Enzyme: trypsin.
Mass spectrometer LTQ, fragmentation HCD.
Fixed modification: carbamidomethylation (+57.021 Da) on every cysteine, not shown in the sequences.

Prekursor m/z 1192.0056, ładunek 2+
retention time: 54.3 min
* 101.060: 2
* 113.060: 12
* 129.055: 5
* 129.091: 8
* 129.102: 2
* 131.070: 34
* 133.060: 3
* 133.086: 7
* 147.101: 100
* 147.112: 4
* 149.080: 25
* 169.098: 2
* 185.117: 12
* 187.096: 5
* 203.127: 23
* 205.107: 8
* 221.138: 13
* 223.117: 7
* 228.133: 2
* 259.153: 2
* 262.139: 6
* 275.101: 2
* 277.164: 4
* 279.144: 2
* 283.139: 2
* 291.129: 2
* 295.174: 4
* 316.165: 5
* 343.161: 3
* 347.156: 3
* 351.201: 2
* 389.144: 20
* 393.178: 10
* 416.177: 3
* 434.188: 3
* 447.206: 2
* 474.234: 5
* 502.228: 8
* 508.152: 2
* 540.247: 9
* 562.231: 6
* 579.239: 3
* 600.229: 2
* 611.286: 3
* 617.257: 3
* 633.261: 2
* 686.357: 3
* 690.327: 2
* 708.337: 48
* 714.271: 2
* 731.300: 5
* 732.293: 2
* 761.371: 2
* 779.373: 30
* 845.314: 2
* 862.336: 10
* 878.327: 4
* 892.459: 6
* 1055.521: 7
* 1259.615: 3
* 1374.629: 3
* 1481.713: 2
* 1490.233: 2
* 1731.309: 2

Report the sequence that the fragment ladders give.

Neutral precursor mass: 2381.997 Da, from m/z 1192.0056 at charge 2+.

y ladder, read from the C-terminal end, beginning with water plus a proton (19.018):
y1 147.112: +128.094 = K
y2 262.139: +115.027 = D
y3 393.178: +131.039 = M
y4 540.247: +147.069 = F
y5 611.286: +71.039 = A
y6 708.337: +97.051 = P
y7 779.373: +71.036 = A
y8 892.459: +113.086 = L/I
y9 1055.521: +163.062 = Y
y11 1259.615: +204.094 = a mass that would fit F + G
y12 1374.629: +115.014 = D
What is left from the last y ion to MH+: 1008.37 = an unread stretch

b series (read from the N-terminus; start 1.007, a proton):
b(n) 275.101: +274.094 = an unread stretch
b(n) 389.144: +114.043 = N
b(n) 502.228: +113.084 = L/I
b(n) 617.257: +115.029 = D
b(n) 731.300: +114.043 = N
b(n) 862.336: +131.036 = M

Joining the ladders at b 862.336 and y 1374.629: 147.05 = M(+15.99)

Reading, N- to C-terminus: [274.094 Da]NLDNMM[+15.9949]D[204.094 Da]YLAPAFMDK (unresolved stretches are given as masses). L is written for L/I.

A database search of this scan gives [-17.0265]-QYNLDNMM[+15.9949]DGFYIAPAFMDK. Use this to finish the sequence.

274.094 Da is [-17.0265]-QY, whose residues add up to 274.095.
204.094 Da is GF, whose residues add up to 204.090.
Calculated mass 2382.001 Da; observed 2381.997 Da.

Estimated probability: 95%
Annotation:
- y1-H2O, 129.10
- y1, 147.11
- y2, 262.14
- b2, 275.10
- int PAF, 316.17
- int NLD, 343.16
- b3, 389.14
- y3, 393.18
- int PAFM, 447.21
- a4, 474.23
- b4, 502.23
- int DNMM[+15.9949], 508.15
- y4, 540.25
- int PAFMD, 562.23
- b5-NH3, 600.23
- y5, 611.29
- b5, 617.26
- y6-H2O, 690.33
- y6, 708.34
- b6-NH3, 714.27
- b6, 731.30
- y7-H2O, 761.37
- y7, 779.37
- b7-NH3, 845.31
- b7, 862.34
- y8, 892.46
- y9, 1055.52
- y11, 1259.62
- y12, 1374.63